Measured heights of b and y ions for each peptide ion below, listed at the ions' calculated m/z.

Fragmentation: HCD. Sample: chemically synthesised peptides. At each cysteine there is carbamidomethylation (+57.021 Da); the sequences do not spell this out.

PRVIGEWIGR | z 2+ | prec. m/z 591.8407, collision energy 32
175.119 [999] [y1]; 232.140 [94] [y2]; 254.161 [532] [b2]; 419.732 [80] [b7++]; 531.304 [470] [y4]; 543.314 [311] [y9++]; 652.378 [582] [b6]; 660.346 [119] [y5]; 717.368 [414] [y6]; 830.452 [389] [y7]
838.457 [503] [b7]; 929.520 [815] [y8]; 951.541 [254] [b8]; 1008.562 [302] [b9]

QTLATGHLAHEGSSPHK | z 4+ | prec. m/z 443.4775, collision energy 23
147.113 [52] [y1]; 230.114 [50] [b2]; 284.172 [6] [y2]; 306.659 [14] [y6++]; 355.185 [7] [b7++]; 371.180 [44] [y7++]; 387.200 [14] [b11+++]; 400.535 [78] [y11+++]; 419.543 [186] [y12+++]; 435.218 [151] [b13+++]
453.225 [638] [y13+++]; 468.257 [6] [y4]; 475.228 [47] [y9++]; 476.904 [999] [y14+++]; 514.599 [471] [y15+++]; 515.775 [20] [b10++]; 531.770 [78] [y10++]; 542.266 [121] [b16+++]; 548.281 [102] [y16+++]; 555.289 [29] [y5]
600.299 [28] [y11++]; 612.310 [77] [y6]; 628.810 [83] [y12++]; 679.334 [105] [y13++]; 714.853 [62] [y14++]; 741.353 [30] [y7]

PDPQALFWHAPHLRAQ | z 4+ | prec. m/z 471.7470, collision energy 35
147.076 [14] [y1]; 213.087 [182] [b2]; 218.114 [17] [y2]; 310.140 [16] [b3]; 312.682 [95] [y5++]; 361.209 [72] [y6++]; 374.215 [59] [y3]; 396.727 [31] [y7++]; 421.556 [9] [y10+++]; 438.198 [166] [b4]
465.257 [189] [y8++]; 487.299 [152] [y4]; 509.235 [249] [b5]; 558.297 [82] [y9++]; 622.320 [50] [b6]; 624.358 [76] [y5]; 631.831 [52] [y10++]; 688.373 [38] [y11++]; 721.410 [999] [y6]; 723.891 [38] [y12++]
769.388 [10] [b7]; 792.448 [425] [y7]; 929.506 [159] [y8]; 1115.586 [37] [y9]

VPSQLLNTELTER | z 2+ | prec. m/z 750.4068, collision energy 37
175.119 [273] [y1]; 197.128 [221] [b2]; 284.160 [96] [b3]; 304.162 [57] [y2]; 405.209 [126] [y3]; 412.219 [155] [b4]; 518.293 [245] [y4]; 525.303 [69] [b5]; 608.830 [4] [y10++]; 638.387 [10] [b6]
647.336 [161] [y5]; 700.873 [62] [y12++]; 748.384 [316] [y6]; 752.430 [8] [b7]; 862.427 [822] [y7]; 975.511 [999] [y8]; 982.520 [6] [b9]; 1088.595 [560] [y9]; 1216.653 [157] [y10]; 1303.685 [522] [y11]
1400.738 [72] [y12]

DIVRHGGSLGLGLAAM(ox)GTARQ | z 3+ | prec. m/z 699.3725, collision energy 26
147.076 [463] [y1]; 229.118 [70] [b2]; 303.178 [60] [y2]; 340.163 [68] [y6++]; 374.215 [48] [y3]; 375.682 [64] [y7++]; 411.200 [59] [y8++]; 411.714 [104] [b8++]; 467.742 [40] [y9++]; 468.257 [60] [b9++]
475.262 [49] [y4]; 496.253 [36] [y10++]; 496.767 [525] [b10++]; 532.284 [296] [y5]; 552.795 [27] [y11++]; 553.309 [267] [b11++]; 581.820 [999] [b12++]; 621.347 [38] [b5]; 638.362 [547] [b13++]; 673.881 [525] [b14++]
678.368 [169] [b6]; 679.319 [220] [y6]; 709.399 [234] [b15++]; 750.356 [414] [y7]; 782.917 [107] [b16++]; 821.393 [422] [y8]; 934.477 [126] [y9]; 935.506 [72] [b9]; 975.521 [123] [b20++]; 991.499 [239] [y10]
992.527 [159] [b10]; 1104.583 [47] [y11]; 1105.611 [51] [b11]; 1161.604 [57] [y12]; 1162.633 [100] [b12]

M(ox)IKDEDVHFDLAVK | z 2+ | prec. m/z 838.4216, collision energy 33
147.113 [518] [y1]; 246.181 [284] [y2]; 317.218 [315] [y3]; 430.302 [362] [y4]; 623.774 [999] [b10++]; 680.316 [592] [b11++]; 708.362 [427] [y12++]; 715.835 [589] [b12++]; 748.318 [342] [b6]; 847.387 [392] [b7]
928.525 [299] [y8]; 1172.595 [344] [y10]; 1287.622 [625] [y11]; 1415.717 [394] [y12]

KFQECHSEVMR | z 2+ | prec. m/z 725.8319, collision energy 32
175.119 [455] [y1]; 276.171 [190] [b2]; 306.159 [101] [y2]; 404.229 [141] [b3]; 405.228 [398] [y3]; 459.700 [191] [y7++]; 524.221 [157] [y8++]; 533.272 [163] [b4]; 588.250 [271] [y9++]; 621.302 [448] [y5]
661.784 [999] [y10++]; 758.361 [495] [y6]; 830.361 [175] [b6]; 918.392 [846] [y7]; 1046.436 [159] [b8]; 1047.435 [962] [y8]; 1175.493 [850] [y9]; 1276.545 [105] [b10]; 1322.562 [549] [y10]

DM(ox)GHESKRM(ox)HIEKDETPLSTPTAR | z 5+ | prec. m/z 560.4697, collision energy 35
175.119 [232] [y1]; 222.632 [512] [y4++]; 246.156 [72] [y2]; 263.070 [55] [b2]; 273.156 [58] [y5++]; 320.091 [12] [b3]; 347.204 [245] [y3]; 414.510 [6] [b10+++]; 421.740 [8] [y8++]; 444.257 [999] [y4]
452.205 [21] [b11+++]; 457.150 [20] [b4]; 479.214 [20] [b8++]; 495.219 [10] [b12+++]; 537.917 [13] [b13+++]; 545.304 [137] [y5]; 576.259 [23] [b14+++]; 586.193 [14] [b5]; 594.299 [7] [y11++]; 621.261 [29] [b10++]
632.336 [312] [y6]; 652.956 [69] [b16+++]; 677.803 [24] [b11++]; 742.324 [24] [b12++]; 745.420 [23] [y7]

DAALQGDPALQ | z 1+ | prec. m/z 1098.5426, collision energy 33
147.076 [173] [y1]; 187.071 [187] [b2]; 258.108 [927] [b3]; 260.160 [547] [y2]; 331.198 [49] [y3]; 371.193 [319] [b4]; 428.250 [999] [y4]; 499.251 [76] [b5]; 543.277 [42] [y5]; 556.273 [61] [b6]
600.299 [33] [y6]; 671.299 [73] [b7]; 728.357 [19] [y7]; 768.352 [17] [b8]; 839.389 [105] [b9]; 841.441 [18] [y8]; 952.473 [35] [b10]

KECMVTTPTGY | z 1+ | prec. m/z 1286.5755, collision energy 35
182.081 [45] [y1]; 239.103 [44] [y2]; 258.145 [303] [b2]; 340.150 [84] [y3]; 418.175 [262] [b3]; 437.203 [805] [y4]; 538.251 [227] [y5]; 549.216 [457] [b4]; 639.298 [48] [y6]; 648.284 [906] [b5]
738.367 [30] [y7]; 749.332 [447] [b6]; 850.380 [999] [b7]; 947.432 [39] [b8]; 1048.480 [57] [b9]; 1105.502 [44] [b10]

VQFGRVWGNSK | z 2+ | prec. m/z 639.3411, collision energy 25
147.113 [111] [y1]; 228.134 [730] [b2]; 234.145 [323] [y2]; 405.209 [292] [y4]; 525.778 [393] [y9++]; 566.288 [213] [b10++]; 589.807 [522] [y10++]; 591.289 [216] [y5]; 687.394 [100] [b6]; 873.473 [397] [b7]
903.480 [318] [y8]; 930.494 [169] [b8]; 1044.537 [371] [b9]; 1050.548 [999] [y9]; 1131.569 [249] [b10]

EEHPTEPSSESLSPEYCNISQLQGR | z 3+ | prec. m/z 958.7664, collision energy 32
175.119 [74] [y1]; 232.140 [354] [y2]; 360.199 [308] [y3]; 396.151 [267] [b3]; 473.283 [292] [y4]; 562.231 [53] [b10++]; 594.252 [59] [b5]; 601.342 [190] [y5]; 605.747 [76] [b11++]; 619.801 [18] [y10++]
688.374 [999] [y6]; 705.805 [88] [b13++]; 723.294 [443] [b6]; 732.849 [425] [y12++]; 776.365 [103] [y13++]; 801.458 [254] [y7]; 907.379 [116] [b8]; 915.501 [402] [y8]; 994.411 [78] [b9]; 1075.531 [518] [y9]
1123.454 [140] [b10]; 1210.486 [130] [b11]; 1238.595 [353] [y10]; 1323.570 [140] [b12]; 1367.637 [146] [y11]; 1410.602 [230] [b13]; 1464.690 [665] [y12]; 1551.722 [140] [y13]; 1636.697 [33] [b15]

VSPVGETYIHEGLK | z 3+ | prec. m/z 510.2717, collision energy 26
147.113 [37] [y1]; 159.113 [269] [y3++]; 187.108 [289] [b2]; 260.197 [4] [y2]; 284.160 [21] [b3]; 292.164 [31] [y5++]; 317.218 [34] [y3]; 348.706 [15] [y6++]; 430.237 [13] [y7++]; 446.261 [51] [y4]
480.761 [64] [y8++]; 545.282 [16] [y9++]; 573.793 [494] [y10++]; 583.320 [124] [y5]; 623.327 [245] [y11++]; 671.854 [999] [y12++]; 696.404 [68] [y6]; 715.370 [191] [y13++]; 859.467 [43] [y7]; 960.515 [62] [y8]
1089.557 [16] [y9]; 1146.579 [142] [y10]; 1245.647 [22] [y11]